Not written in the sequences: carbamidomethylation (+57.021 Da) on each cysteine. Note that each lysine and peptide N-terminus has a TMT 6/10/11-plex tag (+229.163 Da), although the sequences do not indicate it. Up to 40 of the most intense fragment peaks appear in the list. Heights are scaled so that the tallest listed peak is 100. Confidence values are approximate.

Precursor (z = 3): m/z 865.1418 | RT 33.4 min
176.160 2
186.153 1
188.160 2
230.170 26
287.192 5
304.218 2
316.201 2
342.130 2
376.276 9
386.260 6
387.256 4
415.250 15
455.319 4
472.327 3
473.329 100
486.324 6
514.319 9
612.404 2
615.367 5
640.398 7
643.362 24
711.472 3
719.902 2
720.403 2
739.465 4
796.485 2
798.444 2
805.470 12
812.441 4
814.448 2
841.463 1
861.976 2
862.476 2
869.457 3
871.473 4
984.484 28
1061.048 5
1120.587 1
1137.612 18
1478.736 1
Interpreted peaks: 230.170: tag ion; 287.192: b1; 342.130: internal PED; 376.276: y1; 387.256: a2; 415.250: b2; 455.319: y2-H2O; 473.329: y2; 486.324: a3; 514.319: b3; 615.367: a4; 640.398: internal PKGQ; 643.362: b4; 719.902: b9^2+; 720.403: b9^2+ M+1; 739.465: internal PKGQV; 796.485: internal PKGQVG; 805.470: y11^2+; 812.441: b11^2+; 814.448: y5; 841.463: a6; 861.976: b12^2+; 862.476: b12^2+ M+1; 869.457: b6; 871.473: y6; 984.484: b7; 1061.048: b16^2+; 1137.612: y9-H2O
Top candidate: GQVEPEDPKGQVGPEDPK (confidence 0.99)
Modified residues: only the fixed ones
Share of listed intensity explained: 92%
Bond coverage: 12 of 17
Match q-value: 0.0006
From protein: Opioid growth factor receptor (Ogfr, Q99PG2)
Organism: Mus musculus
Residues whose order the peaks leave open: P5-E6, P8-K9, G10-Q11, P14-D16

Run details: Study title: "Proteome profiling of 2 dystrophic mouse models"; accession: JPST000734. organism=Mus musculus. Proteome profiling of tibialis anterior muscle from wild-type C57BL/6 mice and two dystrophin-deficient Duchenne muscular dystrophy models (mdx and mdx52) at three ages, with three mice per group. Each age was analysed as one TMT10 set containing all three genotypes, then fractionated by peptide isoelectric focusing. Conditions of this sample: strain: C57BL/6 background; material: tibialis anterior muscle; health: mixed: healthy and Duchenne muscular dystrophy models; time: 16 weeks of age; multiplexed genotypes: wild type, mdx, mdx52 (3 mice each); fraction: IEF fraction 31. Digest: trypsin. Mass spectrometer Q Exactive, fragmentation HCD.